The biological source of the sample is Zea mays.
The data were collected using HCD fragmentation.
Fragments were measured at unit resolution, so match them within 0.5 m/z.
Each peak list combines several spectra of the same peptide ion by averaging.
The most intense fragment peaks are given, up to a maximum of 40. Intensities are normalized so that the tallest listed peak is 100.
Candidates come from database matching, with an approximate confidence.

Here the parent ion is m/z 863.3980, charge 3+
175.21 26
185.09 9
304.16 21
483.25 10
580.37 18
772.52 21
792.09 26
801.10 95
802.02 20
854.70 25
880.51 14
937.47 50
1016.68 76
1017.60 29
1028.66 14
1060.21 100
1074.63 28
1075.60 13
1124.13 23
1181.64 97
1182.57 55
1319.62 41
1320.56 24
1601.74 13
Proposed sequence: LIDQSMNSVGSHSGTHGSNVFEER (0.99)
Monoisotopic mass: 2587.1721 Da
Share of listed intensity explained: 84%
Bond coverage: 13 of 23
Annotation: 175.21 is y1; 304.16 is y2; 580.37 is y4; 880.51 is y7; 937.47 is y8; 1074.63 is y9; 1319.62 is y12; 772.52 is y14++; 801.10 is y15++; 1016.68 is y19++; 1060.21 is y20++; 1124.13 is y21++; 1181.64 is y22++; 854.70 is b17++; 792.09 is y15-H2O++; 1028.66 is b10-NH3; 1075.60 is y9 iso1; 1320.56 is y12 iso1